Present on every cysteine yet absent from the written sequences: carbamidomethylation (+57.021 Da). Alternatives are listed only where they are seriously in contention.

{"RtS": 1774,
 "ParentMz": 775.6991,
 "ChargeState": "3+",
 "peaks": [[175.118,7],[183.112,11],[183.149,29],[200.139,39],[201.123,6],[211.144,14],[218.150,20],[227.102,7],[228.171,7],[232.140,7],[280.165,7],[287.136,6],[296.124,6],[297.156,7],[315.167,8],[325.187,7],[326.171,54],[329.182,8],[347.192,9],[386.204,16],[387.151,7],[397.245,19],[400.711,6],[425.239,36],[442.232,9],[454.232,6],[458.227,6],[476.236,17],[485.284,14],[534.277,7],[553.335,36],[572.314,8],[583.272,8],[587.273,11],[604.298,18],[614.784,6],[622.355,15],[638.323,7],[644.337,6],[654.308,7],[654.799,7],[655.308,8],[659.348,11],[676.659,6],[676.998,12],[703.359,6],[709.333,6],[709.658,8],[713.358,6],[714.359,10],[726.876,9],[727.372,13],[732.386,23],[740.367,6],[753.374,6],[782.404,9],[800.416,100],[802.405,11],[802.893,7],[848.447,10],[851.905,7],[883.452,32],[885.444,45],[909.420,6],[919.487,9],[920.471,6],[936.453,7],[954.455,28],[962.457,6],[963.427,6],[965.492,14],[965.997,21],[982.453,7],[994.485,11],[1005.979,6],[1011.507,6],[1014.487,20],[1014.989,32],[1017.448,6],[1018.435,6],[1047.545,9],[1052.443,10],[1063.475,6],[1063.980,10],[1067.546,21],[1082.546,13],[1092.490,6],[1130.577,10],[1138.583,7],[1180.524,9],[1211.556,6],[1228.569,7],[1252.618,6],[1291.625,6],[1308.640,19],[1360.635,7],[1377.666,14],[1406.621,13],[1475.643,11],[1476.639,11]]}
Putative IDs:
1) AKPLDVKS[+79.9663]PEAQT[+79.9663]PVQEEAK 99%
Formula: C94H159N25O39P2
Precursor error: +2.3 ppm
Share of listed intensity explained: 49%
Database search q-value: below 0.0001
Taxon: Mus musculus
Measured neutral mass: 2324.075 Da
Peak labels:
218.150	y2
347.192	y3
476.236	y4
604.298	y5
703.359	y6
800.416	y7
400.711	y7++
1180.524	y10
1406.621	y12
1063.475	y18++
200.139	b2
201.123	y2-NH3
329.182	y3-H2O
458.227	y4-H2O
782.404	y7-H2O
883.452	y8-H3PO4
442.232	y8-H3PO4++
1011.507	y9-H3PO4
1082.546	y10-H3PO4
1308.640	y12-H3PO4
1475.643	y13-H3PO4
851.905	y15-H3PO4++
909.420	y16-H3PO4++
1014.487	y18-H3PO4++
183.112	b2-NH3
280.165	b3-NH3
325.187	int. PVQ
326.171	int. PLD
387.151	int. QEE
425.239	int. PLDV
454.232	int. PVQE
553.335	int. PLDVK
583.272	int. PVQEE
654.308	int. PVQEEA
1014.989	y18-H3PO4++ isotope
1063.980	y18++ isotope
1476.639	y13-H3PO4 isotope

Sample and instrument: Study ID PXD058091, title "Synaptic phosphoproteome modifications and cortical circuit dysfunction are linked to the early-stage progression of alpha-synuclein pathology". This sample is of Mus musculus origin. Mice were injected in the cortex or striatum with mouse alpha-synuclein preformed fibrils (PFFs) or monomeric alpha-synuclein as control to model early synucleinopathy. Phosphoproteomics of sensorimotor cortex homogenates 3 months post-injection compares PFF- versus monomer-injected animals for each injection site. Sample conditions: strain: C57; material: sensorimotor cortex homogenate; treatment: monomeric alpha-synuclein (control); time: 3 months post-injection; extract: phosphopeptide enrichment (PolyMAC). Proteolytic enzyme: trypsin. Peptides were fragmented with HCD and the spectra were recorded on Orbitrap Fusion Lumos.